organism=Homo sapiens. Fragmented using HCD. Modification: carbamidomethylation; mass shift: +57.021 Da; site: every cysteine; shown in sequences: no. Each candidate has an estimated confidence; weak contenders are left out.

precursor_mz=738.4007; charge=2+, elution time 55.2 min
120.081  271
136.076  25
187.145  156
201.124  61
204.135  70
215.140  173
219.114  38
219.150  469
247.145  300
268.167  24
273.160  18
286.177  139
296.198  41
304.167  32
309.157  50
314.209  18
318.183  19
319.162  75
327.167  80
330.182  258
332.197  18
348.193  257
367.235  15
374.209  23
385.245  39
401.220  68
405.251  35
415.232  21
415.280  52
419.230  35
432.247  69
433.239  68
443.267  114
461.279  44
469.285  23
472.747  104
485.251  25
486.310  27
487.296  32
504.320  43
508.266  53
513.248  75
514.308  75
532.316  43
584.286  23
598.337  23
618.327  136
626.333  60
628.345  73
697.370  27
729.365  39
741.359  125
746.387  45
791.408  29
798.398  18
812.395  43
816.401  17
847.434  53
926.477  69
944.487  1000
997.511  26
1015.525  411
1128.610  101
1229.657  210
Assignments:
204.135: y2 +GK
319.162: y3 +D
432.247: y4 +L
618.327: y5 +W
746.387: y6 +Q
847.434: y7 +T
944.487: y8 +P
472.747: y8^2
1015.525: y9 +A
508.266: y9^2
1128.610: y10 +L
1229.657: y11 +T
247.145: b2 +FV
348.193: b3 +T
461.279: b4 +L
532.316: b5 +A
729.365: y6-NH3
926.477: y8-H2O
997.511: y9-H2O
330.182: b3-H2O
443.267: b4-H2O
514.308: b5-H2O
219.150: a2
504.320: a5
187.145: internal TL-CO
201.124: internal VT
215.140: internal TL
268.167: internal TLA-H2O
286.177: internal TLA
296.198: internal VTL-H2O
309.157: internal PTQ-H2O
314.209: internal VTL
327.167: internal PTQ
385.245: internal VTLA
513.248: internal PTQW
626.333: internal PTQWL
741.359: internal PTQWLD
120.081: Imm-F
Proposed peptide: FVTLAPTQWLDGK - confident, 99%
Elemental formula: C70H106N16O19
Bonds covered: 10 of 12
Measured neutral mass: 1474.787 Da
Order taken from the database: F1-V2, G12-K13